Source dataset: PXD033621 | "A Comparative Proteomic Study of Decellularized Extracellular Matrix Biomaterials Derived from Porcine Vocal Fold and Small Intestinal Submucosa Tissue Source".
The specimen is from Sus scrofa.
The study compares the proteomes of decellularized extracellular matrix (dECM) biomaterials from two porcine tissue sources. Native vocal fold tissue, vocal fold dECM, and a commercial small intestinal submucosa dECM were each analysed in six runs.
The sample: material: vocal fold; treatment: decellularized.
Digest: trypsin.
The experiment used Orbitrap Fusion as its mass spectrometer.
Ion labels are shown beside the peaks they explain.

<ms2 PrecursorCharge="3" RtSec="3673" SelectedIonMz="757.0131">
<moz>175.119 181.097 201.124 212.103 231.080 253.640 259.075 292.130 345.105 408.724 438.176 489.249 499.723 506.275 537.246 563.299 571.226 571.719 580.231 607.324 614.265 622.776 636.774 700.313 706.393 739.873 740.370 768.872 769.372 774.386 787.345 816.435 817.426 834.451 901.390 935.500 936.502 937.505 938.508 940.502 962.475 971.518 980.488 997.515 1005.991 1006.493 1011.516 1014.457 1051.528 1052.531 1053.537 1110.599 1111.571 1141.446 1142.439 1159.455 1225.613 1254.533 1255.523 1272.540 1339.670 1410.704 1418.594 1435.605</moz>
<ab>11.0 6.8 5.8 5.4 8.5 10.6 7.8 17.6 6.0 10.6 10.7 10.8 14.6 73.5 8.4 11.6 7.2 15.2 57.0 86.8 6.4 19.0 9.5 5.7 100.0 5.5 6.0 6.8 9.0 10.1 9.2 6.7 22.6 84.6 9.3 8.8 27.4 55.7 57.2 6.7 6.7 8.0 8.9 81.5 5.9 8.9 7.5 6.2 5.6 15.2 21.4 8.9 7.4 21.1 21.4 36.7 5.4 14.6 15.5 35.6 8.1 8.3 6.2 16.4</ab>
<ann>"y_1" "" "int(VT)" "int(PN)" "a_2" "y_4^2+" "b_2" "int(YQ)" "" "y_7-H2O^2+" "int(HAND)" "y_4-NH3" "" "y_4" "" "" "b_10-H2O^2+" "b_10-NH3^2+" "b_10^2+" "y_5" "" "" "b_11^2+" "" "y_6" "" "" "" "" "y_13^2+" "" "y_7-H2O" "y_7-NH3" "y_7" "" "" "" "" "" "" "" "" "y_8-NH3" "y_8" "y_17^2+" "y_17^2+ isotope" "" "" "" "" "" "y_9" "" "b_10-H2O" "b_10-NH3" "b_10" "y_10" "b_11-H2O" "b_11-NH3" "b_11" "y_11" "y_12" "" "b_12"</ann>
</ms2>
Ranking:
1) C[+58.0055]PNSYVHANDIYQVTPAYR | 99%
PTMs: carboxymethylation on C1; Mass error: -4.2 ppm; Share of listed intensity explained: 70%; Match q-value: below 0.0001; Precursor neutral mass: 2268.017 Da; Order not fixed by the main ion series: C1-P2, N3-V6, P16-Y18